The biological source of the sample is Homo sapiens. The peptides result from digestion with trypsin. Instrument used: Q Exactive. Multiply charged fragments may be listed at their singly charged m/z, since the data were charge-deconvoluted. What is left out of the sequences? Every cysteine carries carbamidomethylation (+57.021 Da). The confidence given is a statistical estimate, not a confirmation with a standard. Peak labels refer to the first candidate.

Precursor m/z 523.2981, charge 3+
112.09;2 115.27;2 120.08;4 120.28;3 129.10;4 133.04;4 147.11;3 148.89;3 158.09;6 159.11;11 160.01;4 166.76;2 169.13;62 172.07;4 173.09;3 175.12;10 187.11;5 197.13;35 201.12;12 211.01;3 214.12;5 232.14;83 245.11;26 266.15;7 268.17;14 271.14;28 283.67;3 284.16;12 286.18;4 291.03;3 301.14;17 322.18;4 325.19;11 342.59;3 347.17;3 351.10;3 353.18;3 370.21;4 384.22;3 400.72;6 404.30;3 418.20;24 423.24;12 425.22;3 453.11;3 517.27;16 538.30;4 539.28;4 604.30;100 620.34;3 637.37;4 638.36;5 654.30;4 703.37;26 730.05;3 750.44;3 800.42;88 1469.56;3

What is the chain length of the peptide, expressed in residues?
The peptide has 16 residues.

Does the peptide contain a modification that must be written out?
No, none to report.

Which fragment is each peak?
112.09 -> imm. R-NH3 | 158.09 -> y1-NH3+ | 159.11 -> int. VS-CO | 169.13 -> int. PV-CO | 172.07 -> int. NG | 173.09 -> int. TA | 175.12 -> y1+ | 187.11 -> int. VS | 197.13 -> int. PV | 214.12 -> b2+ | 232.14 -> y2+ | 266.15 -> int. PVS-H2O | 268.17 -> int. LTA-H2O | 271.14 -> b3+ | 284.16 -> int. PVS | 286.18 -> int. LTA | 347.17 -> y3+ | 353.18 -> b4-NH3+ | 370.21 -> b4+ | 384.22 -> int. NGVL | 400.72 -> y8++ | 418.20 -> y4+ | 517.27 -> y5+ | 604.30 -> y6+ | 637.37 -> b7-H2O+ | 638.36 -> b7-NH3+ | 703.37 -> y7+ | 750.44 -> b8-H2O+ | 800.42 -> y8+

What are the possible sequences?
VNGVLTALPVSVADGR [near certain, 99%]

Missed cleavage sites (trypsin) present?
No missed cleavages.

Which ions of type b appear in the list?
b2, b3 and b4.